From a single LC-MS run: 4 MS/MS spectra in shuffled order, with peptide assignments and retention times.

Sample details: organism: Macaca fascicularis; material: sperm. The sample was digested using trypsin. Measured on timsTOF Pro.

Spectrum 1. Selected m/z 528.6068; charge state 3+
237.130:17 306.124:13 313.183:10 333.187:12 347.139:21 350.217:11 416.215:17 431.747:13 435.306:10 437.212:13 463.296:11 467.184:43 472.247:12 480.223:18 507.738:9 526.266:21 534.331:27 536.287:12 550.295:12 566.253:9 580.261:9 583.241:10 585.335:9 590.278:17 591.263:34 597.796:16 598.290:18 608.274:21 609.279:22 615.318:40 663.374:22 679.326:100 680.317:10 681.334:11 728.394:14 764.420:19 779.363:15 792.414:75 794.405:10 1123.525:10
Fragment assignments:
y2 333.187
y3 480.223
y4 608.274
b4 463.296
b5 534.331
b6 663.374
b7 792.414
y5-CH4SO 615.318
y6-CH4SO 728.394
a7 764.420
internal-LAQ 313.183
internal-IVH 350.217
internal-VHAE 437.212
internal-HAEE 467.184
Plausible peptides:
* LIVHAEELAQM[Oxidation]WK, 99%
RT: 38.4 min

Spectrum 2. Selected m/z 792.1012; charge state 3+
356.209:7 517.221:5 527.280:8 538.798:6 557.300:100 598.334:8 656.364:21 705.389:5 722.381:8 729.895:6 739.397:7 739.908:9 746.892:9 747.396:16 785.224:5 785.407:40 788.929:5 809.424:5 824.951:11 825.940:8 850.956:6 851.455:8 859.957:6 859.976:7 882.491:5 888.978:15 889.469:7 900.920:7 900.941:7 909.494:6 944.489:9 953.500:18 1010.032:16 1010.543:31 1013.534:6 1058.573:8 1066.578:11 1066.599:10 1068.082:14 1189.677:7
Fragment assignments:
y5 557.300
y6 656.364
y7 785.407
y9 1013.534
y14^2 746.892
y15^2 824.951
y16^2 888.978
y17^2 953.500
y18^2 1010.032
y19^2 1066.599
b3 356.209
b5 598.334
b7 882.491
b9^2 538.798
b10 1189.677
b15^2 859.976
b16^2 909.494
y17-H2O^2 944.489
b9-H2O 1058.573
b13-H2O^2 729.895
b15-H2O^2 850.956
b15-NH3^2 851.455
y14^2 isotope 747.396
y18^2 isotope 1010.543
Plausible peptides:
* ELLLEQRPPITADLEVPSPTR, 99%
RT: 58.9 min

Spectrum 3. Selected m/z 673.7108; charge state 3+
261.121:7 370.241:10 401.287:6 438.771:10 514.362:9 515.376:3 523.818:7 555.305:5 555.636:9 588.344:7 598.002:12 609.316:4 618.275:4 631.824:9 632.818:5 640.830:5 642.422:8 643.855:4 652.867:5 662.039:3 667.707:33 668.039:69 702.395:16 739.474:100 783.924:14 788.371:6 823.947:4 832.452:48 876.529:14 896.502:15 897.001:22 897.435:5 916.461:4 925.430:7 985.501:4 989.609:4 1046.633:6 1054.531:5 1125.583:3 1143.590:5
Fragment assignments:
y3 401.287
y4 514.362
y5 642.422
y6 739.474
y6^2 370.241
y7 876.529
y7^2 438.771
y8 989.609
y9 1046.633
y9^2 523.818
y10^2 588.344
y11^2 652.867
y12^2 702.395
y13^2 783.924
y14^2 832.452
y14^3 555.305
y15^2 896.502
y15^3 598.002
b10 1143.590
b11^2 640.830
y11-H2O^2 643.855
y14-NH3^2 823.947
b10-H2O 1125.583
b11-H2O^2 631.824
prec-H2O^3 667.707
prec-NH3^3 668.039
internal-PY 261.121
y14^3 isotope 555.636
y15^2 isotope 897.001
Plausible peptides:
* QVKPYVEEGLHPQIIIR, 99%
RT: 35.3 min

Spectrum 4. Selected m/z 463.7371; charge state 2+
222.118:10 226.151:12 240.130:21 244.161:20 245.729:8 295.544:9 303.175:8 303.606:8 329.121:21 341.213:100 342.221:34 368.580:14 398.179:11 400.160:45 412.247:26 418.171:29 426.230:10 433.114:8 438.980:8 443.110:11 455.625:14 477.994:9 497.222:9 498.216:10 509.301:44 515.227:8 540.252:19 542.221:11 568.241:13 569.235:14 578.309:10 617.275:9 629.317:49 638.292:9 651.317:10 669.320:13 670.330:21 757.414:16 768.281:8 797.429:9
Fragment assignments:
y2 244.161
y3 341.213
y4 412.247
y5 509.301
y6 669.320
y7 797.429
b3 418.171
b4 515.227
y2-H2O 226.151
b2-H2O 240.130
b3-H2O 400.160
b4-H2O 497.222
b5-H2O 568.241
b5-NH3 569.235
internal-C[Carbamidomethyl]PA 329.121
Plausible peptides:
* EKC[Carbamidomethyl]PAPPK, 99%
RT: 2.8 min